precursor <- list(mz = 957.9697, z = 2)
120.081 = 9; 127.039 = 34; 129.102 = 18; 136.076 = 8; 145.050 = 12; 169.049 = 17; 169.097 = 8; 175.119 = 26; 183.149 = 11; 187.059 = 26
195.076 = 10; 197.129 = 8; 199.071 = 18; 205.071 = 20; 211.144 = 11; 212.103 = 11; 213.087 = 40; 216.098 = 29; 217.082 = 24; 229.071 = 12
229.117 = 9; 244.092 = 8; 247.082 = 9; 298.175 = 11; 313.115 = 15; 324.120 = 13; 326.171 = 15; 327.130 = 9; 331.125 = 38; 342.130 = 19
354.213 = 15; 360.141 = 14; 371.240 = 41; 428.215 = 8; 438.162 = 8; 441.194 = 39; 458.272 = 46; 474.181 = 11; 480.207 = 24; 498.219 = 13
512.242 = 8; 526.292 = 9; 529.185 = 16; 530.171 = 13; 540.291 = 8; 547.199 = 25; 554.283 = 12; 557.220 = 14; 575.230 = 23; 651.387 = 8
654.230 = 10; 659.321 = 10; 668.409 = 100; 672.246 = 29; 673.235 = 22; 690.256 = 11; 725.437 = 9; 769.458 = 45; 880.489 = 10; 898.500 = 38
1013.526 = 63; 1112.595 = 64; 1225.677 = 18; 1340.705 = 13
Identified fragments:
y1 175.119
y3 371.240
y4 458.272
y6 668.409
y7 769.458
y8 898.500
y9 1013.526
y10 1112.595
y11 1225.677
y12 1340.705
b3 360.141
b4 474.181
b5 575.230
b6 690.256
y3-NH3 354.213
y6-NH3 651.387
y8-H2O 880.489
b2-H2O 213.087
b3-H2O 342.130
b5-H2O 557.220
b6-H2O 672.246
b6-NH3 673.235
internal-PI-CO 183.149
internal-PV 197.129
internal-SE-H2O 199.071
internal-PI 211.144
internal-NT 216.098
internal-SE 217.082
internal-DI 229.117
internal-EN 244.092
internal-PIS 298.175
internal-SEN-H2O 313.115
internal-SEN 331.125
Possible identities: {"[+42.0106]-TSENTDIVDETPISPVR": "confident"}
PTMs: acetylation on the N-terminus
Formula: C80H131N21O33
Mass error: +1.6 ppm
Matched intensity: 66%
From protein: RPEL repeat protein (AA0117_g12515, A0A177E321)
Residues: 2-18
Order taken from the database: T1-E3, P12-I13, P15-V16

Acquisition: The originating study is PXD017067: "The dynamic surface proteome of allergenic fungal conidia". Digest: trypsin. The instrument used was Q Exactive.